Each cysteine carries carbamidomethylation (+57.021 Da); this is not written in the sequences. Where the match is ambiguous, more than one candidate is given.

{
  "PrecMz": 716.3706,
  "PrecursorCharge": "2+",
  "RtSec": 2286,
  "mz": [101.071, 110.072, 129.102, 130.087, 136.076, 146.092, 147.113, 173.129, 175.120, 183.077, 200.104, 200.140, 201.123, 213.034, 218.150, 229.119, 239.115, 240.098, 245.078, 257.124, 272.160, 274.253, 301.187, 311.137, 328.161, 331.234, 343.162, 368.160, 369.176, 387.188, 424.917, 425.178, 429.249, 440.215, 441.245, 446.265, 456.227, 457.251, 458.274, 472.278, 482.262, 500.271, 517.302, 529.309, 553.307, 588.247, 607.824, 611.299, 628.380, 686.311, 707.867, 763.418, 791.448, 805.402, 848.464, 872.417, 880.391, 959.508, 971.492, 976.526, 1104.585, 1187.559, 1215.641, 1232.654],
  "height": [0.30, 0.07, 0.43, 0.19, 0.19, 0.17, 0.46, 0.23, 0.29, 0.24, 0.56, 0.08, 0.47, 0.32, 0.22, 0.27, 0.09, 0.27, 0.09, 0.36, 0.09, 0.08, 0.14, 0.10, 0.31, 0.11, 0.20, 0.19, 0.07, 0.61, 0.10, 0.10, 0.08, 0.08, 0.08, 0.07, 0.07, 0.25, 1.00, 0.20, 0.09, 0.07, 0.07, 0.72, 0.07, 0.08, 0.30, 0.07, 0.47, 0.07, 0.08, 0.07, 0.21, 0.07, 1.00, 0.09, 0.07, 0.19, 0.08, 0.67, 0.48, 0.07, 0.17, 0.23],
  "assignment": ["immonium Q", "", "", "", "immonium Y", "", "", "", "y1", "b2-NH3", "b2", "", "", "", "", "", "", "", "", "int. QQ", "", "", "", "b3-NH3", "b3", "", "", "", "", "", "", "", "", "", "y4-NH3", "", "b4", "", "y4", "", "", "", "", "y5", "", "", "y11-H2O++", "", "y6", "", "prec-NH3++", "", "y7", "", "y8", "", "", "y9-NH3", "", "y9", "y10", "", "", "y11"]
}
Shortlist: {"AQQQQGYVAPSVR": "confident"}
Modifications: none | Elemental formula: C61H98N20O20 | Calculated monoisotopic mass: 1430.7266 Da | Error: +0.0 ppm | Residues whose order the peaks leave open: A1-Q2, P10-V12

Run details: Source organism: Drosophila melanogaster. Sample conditions: material: flight muscle. Enzymatic digestion was performed using trypsin. Instrument: Q Exactive HF (fragmentation by HCD).